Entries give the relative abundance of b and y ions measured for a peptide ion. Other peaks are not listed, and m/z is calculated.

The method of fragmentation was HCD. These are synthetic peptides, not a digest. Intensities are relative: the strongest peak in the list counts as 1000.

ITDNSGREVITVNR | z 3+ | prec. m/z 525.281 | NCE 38
[175.12,160] (y1)
[215.14,80] (b2)
[289.16,40] (y2)
[388.23,50] (y3)
[489.28,170] (y4)
[522.30,50] (y9++)
[565.82,80] (y10++)
[602.36,130] (y5)
[622.84,590] (y11++)
[680.35,610] (y12++)
[700.36,20] (b13++)
[701.43,60] (y6)
[730.88,1000] (y13++)
[830.47,80] (y7)
[873.41,20] (b8)
[972.47,50] (b9)

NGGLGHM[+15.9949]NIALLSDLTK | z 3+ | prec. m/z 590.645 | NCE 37
[147.11,350] (y1)
[172.07,590] (b2)
[229.09,420] (b3)
[248.16,690] (y2)
[268.63,20] (b6++)
[342.18,70] (b4)
[361.24,440] (y3)
[455.71,70] (b9++)
[476.27,240] (y4)
[491.23,70] (b10++)
[536.26,70] (b6)
[563.30,1000] (y5)
[676.39,940] (y6)
[683.29,170] (b7)
[686.37,60] (y12++)
[714.88,40] (y13++)
[789.47,880] (y7)
[797.34,330] (b8)
[828.44,40] (y16++)
[860.51,820] (y8)
[910.42,70] (b9)
[973.59,70] (y9)
[981.46,140] (b10)
[1087.64,90] (y10)

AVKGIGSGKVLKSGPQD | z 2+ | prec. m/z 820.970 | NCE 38
[171.11,310] (b2)
[262.10,110] (y2)
[299.21,380] (b3)
[356.23,1000] (b4)
[359.16,780] (y3)
[416.18,230] (y4)
[469.31,170] (b5)
[503.21,200] (y5)
[586.82,80] (y12++)
[613.39,60] (b13++)
[631.30,760] (y6)
[671.87,180] (y14++)
[735.92,470] (y15++)
[744.39,510] (y7)
[754.45,60] (b16++)
[798.48,120] (b9)
[843.46,230] (y8)
[897.55,90] (b10)
[971.55,100] (y9)
[1028.57,170] (y10)
[1115.61,200] (y11)
[1172.63,550] (y12)
[1285.71,80] (y13)
[1342.73,320] (y14)

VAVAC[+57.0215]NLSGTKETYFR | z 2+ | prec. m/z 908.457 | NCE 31
[171.11,357] (b2)
[175.12,71] (y1)
[270.18,428] (b3)
[322.19,143] (y2)
[341.22,143] (b4)
[485.25,71] (y3)
[586.30,214] (y4)
[715.34,214] (y5)
[728.38,143] (b7)
[738.35,428] (y12++)
[773.87,929] (y13++)
[823.40,714] (y14++)
[843.44,143] (y6)
[858.92,357] (y15++)
[944.48,71] (y7)
[1001.51,500] (y8)
[1088.54,1000] (y9)
[1201.62,357] (y10)
[1315.66,357] (y11)
[1475.69,357] (y12)
[1546.73,357] (y13)

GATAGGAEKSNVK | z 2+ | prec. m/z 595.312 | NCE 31
[129.07,80] (b2)
[147.11,300] (y1)
[230.11,330] (b3)
[246.18,60] (y2)
[301.15,80] (b4)
[358.17,70] (b5)
[388.22,30] (y7++)
[416.73,90] (y8++)
[445.24,430] (y9++)
[447.26,100] (y4)
[480.76,500] (y10++)
[531.28,790] (y11++)
[566.80,70] (y12++)
[575.35,100] (y5)
[704.39,150] (y6)
[743.37,110] (b9)
[775.43,110] (y7)
[832.45,290] (y8)
[889.47,1000] (y9)
[944.44,100] (b11)
[960.51,320] (y10)
[1043.51,130] (b12)
[1061.56,80] (y11)

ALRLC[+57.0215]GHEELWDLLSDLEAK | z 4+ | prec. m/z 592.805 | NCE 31
[147.11,20] (y1)
[218.15,90] (y2)
[331.67,10] (y6++)
[341.23,10] (b3)
[347.19,30] (y3)
[388.21,20] (y7++)
[460.28,80] (y4)
[469.24,40] (b8++)
[533.76,250] (b9++)
[575.30,90] (y5)
[590.30,290] (b10++)
[614.34,20] (b5)
[662.34,560] (y6)
[683.34,60] (b11++)
[740.85,1000] (b12++)
[741.37,840] (b19+++)
[775.42,190] (y7)
[797.40,200] (b13++)
[808.42,30] (b7)
[888.50,20] (y8)
[937.47,20] (b8)
[1066.51,10] (b9)
[1179.59,20] (b10)